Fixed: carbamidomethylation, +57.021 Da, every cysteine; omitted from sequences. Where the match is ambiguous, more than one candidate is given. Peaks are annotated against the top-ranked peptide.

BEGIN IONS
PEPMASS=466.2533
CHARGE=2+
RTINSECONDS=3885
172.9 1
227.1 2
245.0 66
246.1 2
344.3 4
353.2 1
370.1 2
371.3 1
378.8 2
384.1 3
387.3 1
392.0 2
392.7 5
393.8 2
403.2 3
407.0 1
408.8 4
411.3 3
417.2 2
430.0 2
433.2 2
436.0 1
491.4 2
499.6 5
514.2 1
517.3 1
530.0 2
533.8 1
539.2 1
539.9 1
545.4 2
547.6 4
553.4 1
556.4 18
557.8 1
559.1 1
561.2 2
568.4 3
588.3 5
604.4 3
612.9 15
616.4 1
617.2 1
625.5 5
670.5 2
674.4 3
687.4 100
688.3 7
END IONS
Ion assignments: 245.0 [y2], 417.2 [b3], 588.3 [b5], 670.5 [b6-NH3], 687.4 [b6], 688.3 [b6 M+1]
Best candidate: RFLGNVPE
Reliability: near certain
Next best: nothing close
Theoretical neutral mass: 930.4923 Da | Precursor mass error: -0.3 ppm | Intensity explained: 61% | Cleavages seen: 3 of 7 | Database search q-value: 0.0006 | From protein: Probable 3-mercaptopyruvate sulfurtransferase (tum1, Q9USJ1) | Observed mass: 930.492 Da | Residues the ladder does not order: R1-L3, G4-N5, P7-E8

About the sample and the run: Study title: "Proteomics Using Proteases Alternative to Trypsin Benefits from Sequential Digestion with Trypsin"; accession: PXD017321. Organism: Schizosaccharomyces pombe OY26. Experimental condition: strain: oy26; material: whole cell lysate; extract: in-gel digest with GluC. Peptides were generated by digestion with Glu-C. Instrument used: LTQ Orbitrap Elite. Fragmentation used: CID. Fragment masses are of low resolution, good to about 0.5 m/z.